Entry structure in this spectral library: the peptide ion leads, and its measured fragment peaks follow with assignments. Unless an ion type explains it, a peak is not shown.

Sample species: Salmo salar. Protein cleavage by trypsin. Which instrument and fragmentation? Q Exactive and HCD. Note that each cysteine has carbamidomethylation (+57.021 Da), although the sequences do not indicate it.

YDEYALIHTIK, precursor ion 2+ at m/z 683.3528
187.144/100[internal-TI-CO] 136.076/76[immonium Y] 279.097/36[b2] 215.139/28[internal-TI] 147.113/24[y1] 129.102/21[y1-H2O] 251.102/19[a2] 408.140/17[b3] 110.071/16[immonium H] 795.510/14[y7]
498.304/14[y4] 130.086/13[y1-NH3] 207.113/11[internal-YA-CO] 611.387/10[y5] 724.472/9[y6] 239.114/8[internal-HT] 361.243/8[y3] 245.077/7[internal-DE] 480.290/6[y4-H2O] 958.566/6[y8]
102.055/6[immonium E] 235.108/5[internal-YA]
Estimated confidence: near certain